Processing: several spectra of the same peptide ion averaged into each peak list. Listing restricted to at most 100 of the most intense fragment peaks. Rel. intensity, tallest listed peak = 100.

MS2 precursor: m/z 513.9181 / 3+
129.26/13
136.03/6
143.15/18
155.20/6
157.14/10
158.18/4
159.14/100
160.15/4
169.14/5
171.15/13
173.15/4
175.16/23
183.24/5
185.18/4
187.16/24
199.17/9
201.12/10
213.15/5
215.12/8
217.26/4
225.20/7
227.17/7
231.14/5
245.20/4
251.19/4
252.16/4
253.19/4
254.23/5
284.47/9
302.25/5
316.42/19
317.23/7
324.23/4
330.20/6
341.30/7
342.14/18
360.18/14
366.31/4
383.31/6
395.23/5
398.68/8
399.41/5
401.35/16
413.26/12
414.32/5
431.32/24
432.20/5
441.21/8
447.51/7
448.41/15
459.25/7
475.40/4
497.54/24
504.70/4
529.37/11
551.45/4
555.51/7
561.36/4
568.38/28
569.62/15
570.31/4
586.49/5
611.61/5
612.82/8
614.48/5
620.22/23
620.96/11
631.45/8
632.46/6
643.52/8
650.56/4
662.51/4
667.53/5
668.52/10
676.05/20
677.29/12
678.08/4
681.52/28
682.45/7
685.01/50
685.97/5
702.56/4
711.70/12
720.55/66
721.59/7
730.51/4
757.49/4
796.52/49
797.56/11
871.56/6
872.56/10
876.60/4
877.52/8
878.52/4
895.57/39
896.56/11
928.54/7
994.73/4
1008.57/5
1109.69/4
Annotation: {"175.16": "y1", "431.32": "y4", "568.38": "y5", "681.52": "y6", "796.52": "y7", "895.57": "y8", "448.41": "y8++", "994.73": "y9", "187.16": "b2", "157.14": "y1-H2O", "877.52": "y8-H2O", "668.52": "y12-H2O++", "169.14": "b2-H2O", "159.14": "a2 or y3++", "413.26": "b4-H2O or y4-H2O", "432.20": "y4 iso1", "682.45": "y6 iso1", "797.56": "y7 iso1", "896.56": "y8 iso1"}
What it could be:
  SVEDDVVDLHNAAR 0.99
PTMs: none | Explained intensity: 37% | Order not shown by the fragments: S1-V2, E3-D5, N11-A13

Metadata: The specimen is from Zea mays. Acquired with HCD fragmentation. The fragment scans are low resolution (about ±0.5 m/z).